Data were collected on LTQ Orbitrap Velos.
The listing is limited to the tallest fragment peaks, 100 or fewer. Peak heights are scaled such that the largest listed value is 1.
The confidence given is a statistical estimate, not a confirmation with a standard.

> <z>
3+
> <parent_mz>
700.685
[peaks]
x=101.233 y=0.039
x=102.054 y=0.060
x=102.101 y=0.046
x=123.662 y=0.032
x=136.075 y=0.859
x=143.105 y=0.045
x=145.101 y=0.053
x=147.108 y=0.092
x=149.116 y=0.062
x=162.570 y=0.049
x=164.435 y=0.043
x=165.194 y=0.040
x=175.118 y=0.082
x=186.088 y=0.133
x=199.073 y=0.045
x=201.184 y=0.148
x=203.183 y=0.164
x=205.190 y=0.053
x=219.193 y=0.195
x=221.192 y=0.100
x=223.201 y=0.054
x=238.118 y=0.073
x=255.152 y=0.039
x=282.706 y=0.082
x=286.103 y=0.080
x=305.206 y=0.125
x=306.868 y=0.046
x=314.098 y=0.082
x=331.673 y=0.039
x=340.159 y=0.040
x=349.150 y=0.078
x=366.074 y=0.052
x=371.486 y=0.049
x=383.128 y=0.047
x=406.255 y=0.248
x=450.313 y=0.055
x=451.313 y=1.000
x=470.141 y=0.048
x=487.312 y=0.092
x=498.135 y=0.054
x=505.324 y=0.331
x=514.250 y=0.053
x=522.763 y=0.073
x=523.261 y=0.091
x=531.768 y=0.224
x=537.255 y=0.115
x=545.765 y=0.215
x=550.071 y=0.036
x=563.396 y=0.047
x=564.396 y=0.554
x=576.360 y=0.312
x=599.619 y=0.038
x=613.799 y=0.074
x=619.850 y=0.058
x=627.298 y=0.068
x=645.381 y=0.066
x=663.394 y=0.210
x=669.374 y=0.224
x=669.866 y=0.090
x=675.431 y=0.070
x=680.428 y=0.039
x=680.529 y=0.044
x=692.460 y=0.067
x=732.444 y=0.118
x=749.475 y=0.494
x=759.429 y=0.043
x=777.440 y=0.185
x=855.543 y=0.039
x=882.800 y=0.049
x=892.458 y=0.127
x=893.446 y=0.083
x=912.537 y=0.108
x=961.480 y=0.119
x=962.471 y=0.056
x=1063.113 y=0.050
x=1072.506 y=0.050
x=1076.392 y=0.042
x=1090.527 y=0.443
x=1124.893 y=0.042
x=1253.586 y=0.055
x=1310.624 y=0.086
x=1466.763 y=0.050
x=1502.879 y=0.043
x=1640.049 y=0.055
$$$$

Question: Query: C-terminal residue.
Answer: Residue: lysine (K).

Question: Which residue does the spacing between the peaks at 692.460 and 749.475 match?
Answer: Peak-to-peak difference 57.015; matches glycine (G), residue mass 57.021.

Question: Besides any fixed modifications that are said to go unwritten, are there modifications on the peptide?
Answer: Yes, this peptide has an iTRAQ 8-plex tag on the N-terminus, phosphorylation on S7 and an iTRAQ 8-plex tag on K13.

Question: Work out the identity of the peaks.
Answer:
* 102.054 = Imm-E
* 136.075 = Imm-Y
* 186.088 = internal GQ
* 282.706 = y2++
* 305.206 = whole tag
* 349.150 = internal YGQ
* 406.255 = b1+
* 451.313 = y1+
* 487.312 = b2-H2O+
* 505.324 = b2+
* 564.396 = y2+
* 576.360 = b3+
* 645.381 = b4-H2O+
* 663.394 = b4+
* 675.431 = y3-NH3+
* 692.460 = y3+
* 732.444 = y4-NH3+
* 749.475 = y4+
* 759.429 = b5-H2O+
* 777.440 = b5+
* 892.458 = b6+
* 912.537 = y5+
* 961.480 = b7-H3PO4+
* 962.471 = b7-H3PO4+ iso1
* 1090.527 = b8-H3PO4+
* 1253.586 = b9-H3PO4+

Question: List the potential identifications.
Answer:
* [iTRAQ8plex]-TVASNDS[Phospho]EYGQLK[iTRAQ8plex], probability 0.99

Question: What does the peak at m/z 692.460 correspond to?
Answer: The m/z 692.460 peak is y3+, meaning the last 3 residues (QLK), charge 1+.

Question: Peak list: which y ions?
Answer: y1, y2, y3, y4 and y5.